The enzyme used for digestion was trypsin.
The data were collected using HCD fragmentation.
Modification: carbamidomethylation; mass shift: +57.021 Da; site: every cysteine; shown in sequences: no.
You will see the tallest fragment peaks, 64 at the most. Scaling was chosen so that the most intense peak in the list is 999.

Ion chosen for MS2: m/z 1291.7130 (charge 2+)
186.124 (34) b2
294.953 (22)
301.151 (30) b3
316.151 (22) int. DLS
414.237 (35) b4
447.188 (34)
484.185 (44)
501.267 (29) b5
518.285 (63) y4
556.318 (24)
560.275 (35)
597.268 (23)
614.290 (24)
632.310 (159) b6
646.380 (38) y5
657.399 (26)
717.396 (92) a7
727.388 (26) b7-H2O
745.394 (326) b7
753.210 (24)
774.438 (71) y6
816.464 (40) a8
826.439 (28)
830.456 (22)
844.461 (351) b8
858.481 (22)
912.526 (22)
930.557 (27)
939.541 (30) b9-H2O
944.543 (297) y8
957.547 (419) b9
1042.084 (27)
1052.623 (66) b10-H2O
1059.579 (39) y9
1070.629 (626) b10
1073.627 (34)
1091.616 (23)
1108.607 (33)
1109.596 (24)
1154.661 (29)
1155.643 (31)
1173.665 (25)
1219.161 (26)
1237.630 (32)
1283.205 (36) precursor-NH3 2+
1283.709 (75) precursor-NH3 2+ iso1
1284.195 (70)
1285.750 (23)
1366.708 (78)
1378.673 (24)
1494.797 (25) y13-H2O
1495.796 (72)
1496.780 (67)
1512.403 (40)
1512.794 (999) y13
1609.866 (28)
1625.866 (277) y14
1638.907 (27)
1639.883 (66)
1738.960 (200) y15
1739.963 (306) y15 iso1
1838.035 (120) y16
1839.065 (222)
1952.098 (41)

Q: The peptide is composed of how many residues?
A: It contains 23 residues.

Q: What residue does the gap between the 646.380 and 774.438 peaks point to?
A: The peaks are 128.058 apart, matching glutamine (Q) with residue mass 128.059.

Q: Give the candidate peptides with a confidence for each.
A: {"GKDLSMIVLLPNEIDGLQKLEEK": "confident"}

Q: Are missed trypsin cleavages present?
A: The missed-cleavage count is 2, with no cut after K2 and K19.